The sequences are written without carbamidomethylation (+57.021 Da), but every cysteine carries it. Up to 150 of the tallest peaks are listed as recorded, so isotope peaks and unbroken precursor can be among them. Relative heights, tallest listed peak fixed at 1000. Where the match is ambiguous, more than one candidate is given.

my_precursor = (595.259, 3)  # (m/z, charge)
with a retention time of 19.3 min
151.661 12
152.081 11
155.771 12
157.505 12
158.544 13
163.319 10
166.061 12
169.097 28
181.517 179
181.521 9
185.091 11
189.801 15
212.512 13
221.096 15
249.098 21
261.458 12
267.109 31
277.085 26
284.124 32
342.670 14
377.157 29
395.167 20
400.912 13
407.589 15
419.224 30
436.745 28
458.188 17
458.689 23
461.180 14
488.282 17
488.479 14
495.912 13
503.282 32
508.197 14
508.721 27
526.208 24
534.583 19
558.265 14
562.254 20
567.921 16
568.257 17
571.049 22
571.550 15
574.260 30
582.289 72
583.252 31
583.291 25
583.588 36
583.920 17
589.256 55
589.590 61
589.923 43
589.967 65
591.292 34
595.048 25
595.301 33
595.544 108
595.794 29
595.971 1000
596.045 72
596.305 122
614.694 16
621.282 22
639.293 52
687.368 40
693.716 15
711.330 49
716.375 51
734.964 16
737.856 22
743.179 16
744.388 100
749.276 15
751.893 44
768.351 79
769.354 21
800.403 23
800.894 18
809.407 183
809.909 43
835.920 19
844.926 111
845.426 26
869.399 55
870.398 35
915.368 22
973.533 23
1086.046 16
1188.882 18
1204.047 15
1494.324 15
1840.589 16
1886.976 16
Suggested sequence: EHGAMLEM[+15.9949]TGEYSNAK (secure)
Modified residues: oxidation on M8; Formula: C73H114N20O28S2; Cleavages seen: 9 of 15; Source protein: Intraflagellar transport protein 144 (IFT144, A9XPA7); Residues: 791-806; Measured neutral mass: 1782.755 Da
Annotation: 249.098 -> b2-H2O | 267.109 -> b2 | 377.157 -> b4-H2O | 395.167 -> b4 | 419.224 -> y4 | 458.188 -> b8(2+) | 508.197 -> b5-H2O | 526.208 -> b5 | 582.289 -> y5 | 583.291 -> y5 M+1 | 589.256 -> p-H2O(3+) | 589.590 -> p-H2O(3+) M+1 | 589.923 -> p-H2O(3+) M+2 | 621.282 -> b6-H2O | 639.293 -> b6 | 711.330 -> y6 | 768.351 -> y7 | 769.354 -> y7 M+1 | 869.399 -> y8 | 870.398 -> y8 M+1 | 915.368 -> b8

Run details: Origin (species): Chlamydomonas reinhardtii. Conditions of this sample: strain: CC-4422 (dhc1b-3, mt+); genotype: dhc1b-3 temperature-sensitive dynein-2 heavy chain mutant; material: cilia; treatment: 34 °C for 10 hours, in situ DSSO cross-linking; medium: Tris-acetate-phosphate (TAP); extract: DSSO cross-linked peptides, size exclusion chromatography fraction; fraction: SEC C4. The digesting enzyme was trypsin. Data acquired on Orbitrap Eclipse.